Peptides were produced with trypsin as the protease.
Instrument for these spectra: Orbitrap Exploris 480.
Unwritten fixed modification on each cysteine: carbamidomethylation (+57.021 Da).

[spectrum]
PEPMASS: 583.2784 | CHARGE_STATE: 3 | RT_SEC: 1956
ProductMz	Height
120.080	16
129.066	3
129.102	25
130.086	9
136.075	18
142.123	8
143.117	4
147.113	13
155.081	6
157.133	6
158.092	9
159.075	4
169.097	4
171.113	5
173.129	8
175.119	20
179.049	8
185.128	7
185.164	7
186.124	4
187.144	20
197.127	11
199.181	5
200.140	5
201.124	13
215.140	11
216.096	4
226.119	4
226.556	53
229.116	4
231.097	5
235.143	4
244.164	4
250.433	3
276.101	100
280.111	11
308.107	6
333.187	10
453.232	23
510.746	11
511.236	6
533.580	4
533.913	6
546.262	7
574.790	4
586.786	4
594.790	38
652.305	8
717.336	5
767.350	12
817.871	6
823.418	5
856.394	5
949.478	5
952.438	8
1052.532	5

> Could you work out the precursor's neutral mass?
1746.813 Da; that is (m/z − 1.00728) times 3.

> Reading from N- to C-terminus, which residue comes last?
Arginine, symbol R.

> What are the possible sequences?
ITTEDPAN[Deamidated]GFRPDTGR
How sure: high, 98%

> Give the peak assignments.
120.080 is F immonium, 158.092 is y1-NH3, 175.119 is y1, 187.144 is a2, 197.127 is b2-H2O, 215.140 is b2, 216.096 is y4-NH3^2, 333.187 is y3, 453.232 is y8^2, 510.746 is y9^2, 546.262 is y10^2, 594.790 is y11^2, 652.305 is y12^2, 767.350 is y14^2, 817.871 is y15^2

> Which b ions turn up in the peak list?
b2.

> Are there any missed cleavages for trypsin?
None present.

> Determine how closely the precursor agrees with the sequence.
The m/z calculates to 583.2797, so the error is -2.2 ppm.

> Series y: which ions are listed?
y1, y3, y8, y9, y10, y11, y12, y14 and y15.